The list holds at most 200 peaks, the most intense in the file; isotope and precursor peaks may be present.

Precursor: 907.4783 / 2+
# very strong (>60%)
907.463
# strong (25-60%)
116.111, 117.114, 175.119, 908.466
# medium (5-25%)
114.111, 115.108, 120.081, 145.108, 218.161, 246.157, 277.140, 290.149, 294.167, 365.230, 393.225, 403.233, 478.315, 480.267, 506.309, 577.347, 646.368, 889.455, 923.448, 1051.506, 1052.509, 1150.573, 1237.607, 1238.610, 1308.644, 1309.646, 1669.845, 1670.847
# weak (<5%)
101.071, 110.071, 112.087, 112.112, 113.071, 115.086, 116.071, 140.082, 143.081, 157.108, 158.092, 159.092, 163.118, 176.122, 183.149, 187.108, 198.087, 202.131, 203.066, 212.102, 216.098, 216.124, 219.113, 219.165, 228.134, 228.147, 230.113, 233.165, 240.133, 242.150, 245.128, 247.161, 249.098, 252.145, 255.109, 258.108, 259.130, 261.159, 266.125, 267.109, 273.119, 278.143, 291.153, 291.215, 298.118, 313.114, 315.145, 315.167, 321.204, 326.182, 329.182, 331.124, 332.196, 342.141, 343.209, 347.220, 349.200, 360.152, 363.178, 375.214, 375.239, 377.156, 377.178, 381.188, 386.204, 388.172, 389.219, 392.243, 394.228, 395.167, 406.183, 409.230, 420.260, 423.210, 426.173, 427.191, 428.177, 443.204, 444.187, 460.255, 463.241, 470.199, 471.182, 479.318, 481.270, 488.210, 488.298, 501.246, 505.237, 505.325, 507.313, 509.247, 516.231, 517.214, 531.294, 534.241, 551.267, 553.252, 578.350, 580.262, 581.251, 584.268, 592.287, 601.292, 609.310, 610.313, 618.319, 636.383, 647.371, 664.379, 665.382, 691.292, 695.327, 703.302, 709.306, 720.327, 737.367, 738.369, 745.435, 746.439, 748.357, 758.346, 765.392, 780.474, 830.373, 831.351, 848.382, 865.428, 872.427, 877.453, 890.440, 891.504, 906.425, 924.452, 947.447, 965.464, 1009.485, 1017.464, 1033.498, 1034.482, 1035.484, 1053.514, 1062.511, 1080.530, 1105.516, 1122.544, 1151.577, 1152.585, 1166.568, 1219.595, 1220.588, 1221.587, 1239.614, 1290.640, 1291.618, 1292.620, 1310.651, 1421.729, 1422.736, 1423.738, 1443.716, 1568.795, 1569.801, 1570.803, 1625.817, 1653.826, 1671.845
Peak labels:
101.071 → Imm-Q
110.071 → Imm-H
112.087 → Imm-R-NH3
114.111 → reporter
115.108 → reporter
116.111 → reporter
117.114 → reporter
120.081 → Imm-F
145.108 → cleaved tag
159.092 → Imm-W
187.108 → y(2)+
218.161 → a(1)+
219.165 → a(1)+ 13C
228.134 → internal VQ
230.113 → internal QE-CO
233.165 → internal FL-CO
246.157 → b(1)+
247.161 → b(1)+ 13C
249.098 → internal EH-H2O
258.108 → internal QE
261.159 → internal FL
267.109 → internal EH
294.167 → internal HR
315.145 → internal QW
315.167 → internal SVQ
326.182 → y(3)-NH3+
332.196 → internal FLA
343.209 → y(3)+
365.230 → a(2)+
375.214 → b(2)-H2O+
377.156 → internal QEH-H2O
386.204 → internal ASVQ
393.225 → b(2)+
394.228 → b(2)+ 13C
395.167 → internal QEH
423.210 → internal EHR
443.204 → internal QWQ
444.187 → internal WQE
463.241 → y(4)-NH3+
478.315 → a(3)+
479.318 → a(3)+ 13C
480.267 → y(4)+
481.270 → y(4)+ 13C
488.298 → b(3)-H2O+
501.246 → internal SVQW
506.309 → b(3)+
507.313 → b(3)+ 13C
551.267 → internal QEHR
577.347 → b(4)+
578.350 → b(4)+ 13C
592.287 → y(5)-NH3+
609.310 → y(5)+
610.313 → y(5)+ 13C
636.383 → a(5)+
646.368 → b(5)-H2O+
647.371 → b(5)-H2O+ 13C
664.379 → b(5)+
665.382 → b(5)+ 13C
737.367 → y(6)+
738.369 → y(6)+ 13C
745.435 → b(6)-H2O+
746.439 → b(6)-H2O+ 13C
891.504 → b(7)+
923.448 → y(7)+
924.452 → y(7)+ 13C
1033.498 → y(8)-H2O+
1034.482 → y(8)-NH3+
1035.484 → y(8)-NH3+ 13C
1051.506 → y(8)+
1052.509 → y(8)+ 13C
1053.514 → y(8)+ 13C2
1150.573 → y(9)+
1151.577 → y(9)+ 13C
1152.585 → y(9)+ 13C2
1219.595 → y(10)-H2O+
1220.588 → y(10)-H2O+ 13C
1221.587 → y(10)-H2O+ 13C2
1237.607 → y(10)+
1238.610 → y(10)+ 13C
1239.614 → y(10)+ 13C2
1290.640 → y(11)-H2O+
1291.618 → y(11)-NH3+
1292.620 → y(11)-NH3+ 13C
1308.644 → y(11)+
1309.646 → y(11)+ 13C
1310.651 → y(11)+ 13C2
1421.729 → y(12)+
1422.736 → y(12)+ 13C
1423.738 → y(12)+ 13C2
1568.795 → y(13)+
1569.801 → y(13)+ 13C
1570.803 → y(13)+ 13C2
Matches:
#1 (itraq4)-TFLASVQWQEHRPA: 99%
Monoisotopic mass: 1812.9393 Da
Error: +1.5 ppm
Intensity explained: 57%
Bond coverage: 12 of 13
Species: Mus musculus
Residues the ladder does not order: P13-A14

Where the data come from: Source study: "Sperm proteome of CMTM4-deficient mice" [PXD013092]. The material is from Mus musculus. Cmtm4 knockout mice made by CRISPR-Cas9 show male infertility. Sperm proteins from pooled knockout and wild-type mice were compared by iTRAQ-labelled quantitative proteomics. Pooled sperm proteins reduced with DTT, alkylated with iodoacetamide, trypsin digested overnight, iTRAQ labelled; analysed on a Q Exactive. The sample: material: sperm; itraq mix: Cmtm4 knockout and wild type. Digest: trypsin. Measurements were performed with Q Exactive as the instrument.